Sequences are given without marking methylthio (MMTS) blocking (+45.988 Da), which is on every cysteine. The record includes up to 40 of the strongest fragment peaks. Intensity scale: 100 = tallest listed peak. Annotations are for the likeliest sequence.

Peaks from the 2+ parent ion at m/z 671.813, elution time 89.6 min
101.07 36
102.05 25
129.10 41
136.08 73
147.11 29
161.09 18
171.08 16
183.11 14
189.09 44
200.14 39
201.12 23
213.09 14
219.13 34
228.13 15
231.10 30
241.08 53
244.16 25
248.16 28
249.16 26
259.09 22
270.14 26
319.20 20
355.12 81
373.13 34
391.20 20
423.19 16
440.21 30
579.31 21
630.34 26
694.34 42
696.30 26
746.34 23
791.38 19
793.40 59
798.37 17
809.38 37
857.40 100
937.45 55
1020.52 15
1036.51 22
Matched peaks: 147.11: y1 +K; 248.16: y2 +T; 319.20: y3 +A; 579.31: y5 +M(+15.99)L; 694.34: y6 +D; 857.40: y7 +Y; 259.09: b2 +EE; 373.13: b3 +N; 129.10: y1-H2O; 630.34: y6-CH4SO; 793.40: y7-CH4SO; 241.08: b2-H2O; 355.12: b3-H2O; 102.05: a1; 231.10: a2; 200.14: int. NI-CO; 228.13: int. NI; 136.08: imm(Y)
Proposed sequence: EENIYDM(+15.99)LATK - very high, 99%
Modified residues: oxidation on M7; Molecular formula: C57H91N13O22S; Intensity explained: 57%; Cleavages seen: 8 of 10; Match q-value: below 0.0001; Source protein: T-complex protein 1 subunit theta (CCT8, P47079); Residues: 514-524; Measured neutral mass: 1341.611 Da; Stretches of unproven order: M7-L8

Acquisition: Sample organism: Saccharomyces cerevisiae. Conditions of this sample: material: whole cell lysate, affinity pulldown eluate; medium: YPD; time: mid-exponential phase. The enzyme used for digestion was trypsin. What were the spectra measured on? Q Exactive.